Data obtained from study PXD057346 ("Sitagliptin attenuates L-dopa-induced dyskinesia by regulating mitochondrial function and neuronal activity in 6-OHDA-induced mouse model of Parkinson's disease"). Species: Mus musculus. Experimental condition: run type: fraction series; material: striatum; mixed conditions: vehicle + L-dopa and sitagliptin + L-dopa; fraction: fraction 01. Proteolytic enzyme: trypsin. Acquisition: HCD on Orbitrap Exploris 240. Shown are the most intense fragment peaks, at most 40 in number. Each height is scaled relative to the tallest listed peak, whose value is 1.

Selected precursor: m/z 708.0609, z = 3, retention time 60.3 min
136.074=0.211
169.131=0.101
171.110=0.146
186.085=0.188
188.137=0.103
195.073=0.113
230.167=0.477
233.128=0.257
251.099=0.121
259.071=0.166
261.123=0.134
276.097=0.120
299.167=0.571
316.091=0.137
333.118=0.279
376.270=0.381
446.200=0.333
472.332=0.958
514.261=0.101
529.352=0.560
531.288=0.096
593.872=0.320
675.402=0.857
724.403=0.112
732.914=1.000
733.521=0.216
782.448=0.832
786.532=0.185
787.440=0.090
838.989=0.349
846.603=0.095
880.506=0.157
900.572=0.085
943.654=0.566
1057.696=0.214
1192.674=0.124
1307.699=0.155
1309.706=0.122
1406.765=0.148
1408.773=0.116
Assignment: LGQM[+15.9949]IVDYENPLK[+229.1629]K[+229.1629] [99%]
Formula: C90[13C]8H162N20[15N]2O27S; Calculated mass: 2121.1910 Da; Bond coverage: 12 of 13; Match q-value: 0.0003; Protein match: Nck-associated protein 1 (Nckap1, P28660); Location: 178-191; Observed mass: 2121.161 Da; Order taken from the database: L1-G2
Annotation: 136.074 Y immonium, 171.110 b2, 186.085 int GQ, 230.167 intact tag, 233.128 int M[+15.9949]I-CO, 261.123 int M[+15.9949]I, 276.097 int QM[+15.9949], 299.167 b3, 333.118 int GQM[+15.9949], 376.270 y1, 446.200 b4, 472.332 y4^2+, 529.352 y5^2+, 593.872 y6^2+, 675.402 y7^2+, 724.403 y8-NH3^2+, 732.914 y8^2+, 733.521 y2, 782.448 y9^2+, 838.989 y10^2+, 846.603 y3, 943.654 y4, 1057.696 y5